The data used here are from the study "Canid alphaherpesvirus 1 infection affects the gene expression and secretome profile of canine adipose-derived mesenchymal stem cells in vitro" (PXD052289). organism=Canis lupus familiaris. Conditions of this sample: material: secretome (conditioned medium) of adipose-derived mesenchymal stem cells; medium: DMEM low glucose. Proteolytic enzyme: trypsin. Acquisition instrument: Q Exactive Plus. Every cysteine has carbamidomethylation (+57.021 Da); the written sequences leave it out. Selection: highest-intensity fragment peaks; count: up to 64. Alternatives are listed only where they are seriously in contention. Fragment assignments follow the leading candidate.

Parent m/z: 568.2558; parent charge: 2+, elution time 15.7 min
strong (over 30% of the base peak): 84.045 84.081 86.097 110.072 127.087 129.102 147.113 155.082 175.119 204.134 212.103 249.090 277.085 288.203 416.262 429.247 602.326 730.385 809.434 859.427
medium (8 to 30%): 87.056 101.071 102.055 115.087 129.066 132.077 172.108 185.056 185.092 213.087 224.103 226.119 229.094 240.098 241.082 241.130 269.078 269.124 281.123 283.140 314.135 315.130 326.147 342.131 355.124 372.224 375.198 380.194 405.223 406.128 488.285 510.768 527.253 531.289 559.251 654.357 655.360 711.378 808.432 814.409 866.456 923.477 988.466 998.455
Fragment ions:
y1 +R: 175.119
y2 +I: 288.203
y3 +Q: 416.262
y4 +D: 531.289
y5 +A: 602.326
y6 +Q: 730.385
y7 +E: 859.427
y8 +E: 988.466
b2 +M[+15.9949]E: 277.085
b3 +E: 406.128
b2-64: 213.087
b3-64: 342.131
a2: 249.090
prec-18(2+): 559.251
internal-QAD: 315.130
Imm-E-18: 84.045
Imm-L/I: 86.097
Imm-Q: 101.071
Imm-E: 102.055
Assignment: M[+15.9949]EEQADQIR
Confidence in the match: very high
Mods: oxidation on M1
Elemental formula: C44H74N14O19S
Calculated monoisotopic mass: 1134.4975 Da
Error: -0.4 ppm
Bond coverage: 8 of 8
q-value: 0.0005
Residues whose order the peaks leave open: none